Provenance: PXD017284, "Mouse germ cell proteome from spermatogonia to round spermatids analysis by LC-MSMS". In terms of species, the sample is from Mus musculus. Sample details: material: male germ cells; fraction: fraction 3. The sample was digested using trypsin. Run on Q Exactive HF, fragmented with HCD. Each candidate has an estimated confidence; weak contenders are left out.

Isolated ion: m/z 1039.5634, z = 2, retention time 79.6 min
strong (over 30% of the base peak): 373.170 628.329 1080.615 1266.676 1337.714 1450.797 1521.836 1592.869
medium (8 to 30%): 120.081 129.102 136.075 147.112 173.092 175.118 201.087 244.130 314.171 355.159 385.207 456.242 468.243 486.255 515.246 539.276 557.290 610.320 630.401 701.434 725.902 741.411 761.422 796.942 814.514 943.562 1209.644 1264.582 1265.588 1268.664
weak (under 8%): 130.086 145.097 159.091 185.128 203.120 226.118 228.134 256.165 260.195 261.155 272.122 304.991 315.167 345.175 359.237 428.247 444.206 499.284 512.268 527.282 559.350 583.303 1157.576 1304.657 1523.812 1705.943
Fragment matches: 145.10 (a2) | 173.09 (b2) | 175.12 (y1) | 185.13 (int LA) | 201.09 (int AE) | 226.12 (b3-H2O) | 244.13 (b3) | 256.17 (int LAA) | 272.12 (int AAE) | 314.17 (int AEL) | 345.18 (a4) | 355.16 (b4-H2O) | 359.24 (y3) | 373.17 (b4) | 385.21 (int AAEL) | 468.24 (b5-H2O) | 486.26 (b5) | 539.28 (b6-H2O) | 557.29 (b6) | 559.35 (y5) | 610.32 (b7-H2O) | 628.33 (b7) | 701.43 (y7) | 725.90 (y14++) | 741.41 (b8) | 761.42 (y15++) | 796.94 (y16++) | 814.51 (y8) | 943.56 (y9) | 1080.62 (y10) | 1209.64 (y11) | 1266.68 (y12) | 1337.71 (y13) | 1450.80 (y14) | 1521.84 (y15) | 1592.87 (y16) | 1705.94 (y17)
Suggested sequence: TAAELAAIAGEHELAASLALR 99%
Modified residues: none
Calculated monoisotopic mass: 2077.1168 Da
Precursor error: -2.2 ppm
Bonds covered: 16 of 20
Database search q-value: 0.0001
Protein match: Gem-associated protein 5 (Gemin5, Q8BX17)
Residues: 1069-1089
Species: Mus musculus